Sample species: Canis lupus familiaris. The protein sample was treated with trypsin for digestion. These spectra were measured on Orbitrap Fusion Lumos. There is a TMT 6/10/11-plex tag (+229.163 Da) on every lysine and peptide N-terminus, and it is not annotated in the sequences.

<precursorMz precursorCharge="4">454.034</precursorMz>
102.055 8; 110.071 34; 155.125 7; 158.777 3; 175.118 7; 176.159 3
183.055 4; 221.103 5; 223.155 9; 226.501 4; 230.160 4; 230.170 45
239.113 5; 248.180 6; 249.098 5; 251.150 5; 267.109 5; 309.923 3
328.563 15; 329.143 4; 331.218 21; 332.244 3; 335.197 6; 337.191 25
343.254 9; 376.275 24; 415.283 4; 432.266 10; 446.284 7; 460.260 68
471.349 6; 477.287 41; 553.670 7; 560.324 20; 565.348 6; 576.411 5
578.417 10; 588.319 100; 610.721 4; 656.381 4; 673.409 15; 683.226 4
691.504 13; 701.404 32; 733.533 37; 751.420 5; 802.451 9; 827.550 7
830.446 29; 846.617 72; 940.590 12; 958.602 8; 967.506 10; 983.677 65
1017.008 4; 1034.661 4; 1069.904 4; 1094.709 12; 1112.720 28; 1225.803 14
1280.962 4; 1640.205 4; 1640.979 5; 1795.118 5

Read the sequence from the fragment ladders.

The precursor at m/z 454.034 with charge 4+ has a neutral mass of 1812.107 Da.

The y ions, taken from the C-terminus, build up from water plus a proton (19.018):
y1 376.275: +357.257 = K(+229.16)
y2 733.533: +357.258 = K(+229.16)
y3 846.617: +113.084 = L/I
y4 983.677: +137.060 = H
y5 1112.720: +129.043 = E
y6 1225.803: +113.083 = L/I
Delta mass, final y ion to intact peptide (MH+): 587.31 = residues left unassigned

b ladder, starting at 1.007 for a proton, read from the N-terminus:
b1 331.218: +330.211 = T with the terminal +229.16
b2 460.260: +129.042 = E
b3 588.319: +128.059 = Q
b4 701.404: +113.085 = L/I
b5 830.446: +129.042 = E
b6 967.506: +137.060 = H
How far from the last b ion to MH+ minus water? 827.60 = residues left unassigned

The spectrum matches TEQLEHLKK, whose calculated mass is 1812.108 Da. The ladders do not distinguish L from I.

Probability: 99%
Annotated peaks:
y1+ +K 376.275
y2+ +K 733.533
y3+ +L 846.617
y4+ +H 983.677
y4+++ 328.563
y5+ +E 1112.720
y6+ +L 1225.803
b1+ +T 331.218
b2+ +E 460.260
b3+ +Q 588.319
b4+ +L 701.404
b5+ +E 830.446
b6+ +H 967.506
y5-H2O+ 1094.709
a2+ 432.266
a3+ 560.324
a4+ 673.409
a5+ 802.451
int HL-CO 223.155
int EH-CO 239.113
int EH-H2O 249.098
int HL 251.150
int EH 267.109
int LK 471.349
E immonium 102.055
H immonium 110.071
whole tag 230.170